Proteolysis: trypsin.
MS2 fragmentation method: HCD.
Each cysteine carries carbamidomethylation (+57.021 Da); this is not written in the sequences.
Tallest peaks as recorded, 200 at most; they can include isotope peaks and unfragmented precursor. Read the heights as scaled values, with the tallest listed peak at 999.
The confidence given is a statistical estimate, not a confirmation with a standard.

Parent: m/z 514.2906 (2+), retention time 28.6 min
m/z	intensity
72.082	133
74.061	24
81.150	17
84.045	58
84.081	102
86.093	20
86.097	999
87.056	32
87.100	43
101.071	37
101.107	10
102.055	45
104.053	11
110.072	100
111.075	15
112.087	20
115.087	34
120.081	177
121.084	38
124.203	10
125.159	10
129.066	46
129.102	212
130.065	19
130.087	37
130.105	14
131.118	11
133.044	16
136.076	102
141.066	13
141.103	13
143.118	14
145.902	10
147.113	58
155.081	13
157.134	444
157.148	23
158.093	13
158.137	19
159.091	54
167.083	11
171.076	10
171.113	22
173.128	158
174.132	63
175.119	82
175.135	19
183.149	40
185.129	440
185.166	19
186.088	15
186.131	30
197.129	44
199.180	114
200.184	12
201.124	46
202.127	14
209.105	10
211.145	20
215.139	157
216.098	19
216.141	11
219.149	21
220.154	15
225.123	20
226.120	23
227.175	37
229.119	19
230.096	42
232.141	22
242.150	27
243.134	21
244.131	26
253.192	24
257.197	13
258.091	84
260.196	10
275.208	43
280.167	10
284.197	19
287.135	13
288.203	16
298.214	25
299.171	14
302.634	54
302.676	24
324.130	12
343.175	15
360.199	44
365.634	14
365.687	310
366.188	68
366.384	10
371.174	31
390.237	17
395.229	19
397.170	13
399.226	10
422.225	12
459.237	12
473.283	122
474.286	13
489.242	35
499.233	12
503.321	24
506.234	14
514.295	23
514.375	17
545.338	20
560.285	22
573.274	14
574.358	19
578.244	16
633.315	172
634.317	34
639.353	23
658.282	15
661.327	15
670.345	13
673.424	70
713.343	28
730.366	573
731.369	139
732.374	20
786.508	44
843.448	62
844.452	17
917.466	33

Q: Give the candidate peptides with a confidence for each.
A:
* AILPCLQGR - 99%

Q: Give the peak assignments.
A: y1 (175.119) | y2 (232.141) | y3 (360.199) | y4 (473.283) | y5 (633.315) | y6 (730.366) | y6^2+ (365.687) | y7 (843.448) | y7^2+ (422.225) | b2 (185.129) | b3 (298.214) | y1-NH3 (158.093) | y3-NH3 (343.175) | y6-NH3 (713.343) | a2 (157.134) | internal LP-CO (183.149) | internal QG (186.088) | internal IL-CO (199.180) | internal LP (211.145) | internal IL (227.175) | internal PC-CO (230.096) | internal LQ (242.150) | internal PC (258.091) | internal LQG (299.171) | internal LPC (371.174) | internal PCLQ (499.233) | imm. Q-NH3 (84.045) | imm. L/I (86.097) | imm. Q (101.071) | imm. R-NH3 (112.087) | imm. C(cam) (133.044) | imm. L/I isotope (87.100) | a2 isotope (158.137) | b2 isotope (186.131) | internal IL-CO isotope (200.184) | y6^2+ isotope (366.188) | y4 isotope (474.286) | y5 isotope (634.317) | y6 isotope (731.369) | y6 2nd isotope (732.374) | y7 isotope (844.452)